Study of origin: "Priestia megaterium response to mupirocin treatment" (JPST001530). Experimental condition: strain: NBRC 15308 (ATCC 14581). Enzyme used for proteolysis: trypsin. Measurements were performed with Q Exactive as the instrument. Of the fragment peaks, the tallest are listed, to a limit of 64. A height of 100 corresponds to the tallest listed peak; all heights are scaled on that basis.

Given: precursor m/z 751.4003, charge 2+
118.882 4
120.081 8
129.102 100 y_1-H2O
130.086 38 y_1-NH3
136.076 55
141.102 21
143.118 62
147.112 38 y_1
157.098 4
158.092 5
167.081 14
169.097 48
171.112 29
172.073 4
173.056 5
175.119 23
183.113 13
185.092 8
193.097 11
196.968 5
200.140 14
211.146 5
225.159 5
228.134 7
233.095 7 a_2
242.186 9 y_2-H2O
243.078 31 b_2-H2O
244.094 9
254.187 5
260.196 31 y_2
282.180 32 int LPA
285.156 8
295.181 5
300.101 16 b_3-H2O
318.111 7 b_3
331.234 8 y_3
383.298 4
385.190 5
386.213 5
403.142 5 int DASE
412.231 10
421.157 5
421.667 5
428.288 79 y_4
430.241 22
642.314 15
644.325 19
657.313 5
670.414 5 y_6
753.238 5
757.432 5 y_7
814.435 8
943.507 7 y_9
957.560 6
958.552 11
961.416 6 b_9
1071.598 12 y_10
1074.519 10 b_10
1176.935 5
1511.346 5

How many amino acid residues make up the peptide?
14 amino acid residues.

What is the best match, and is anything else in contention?
EMGLKDASELPAIK (very strong)

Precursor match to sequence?
Since the calculated m/z is 751.4002, the error works out to +0.2 ppm.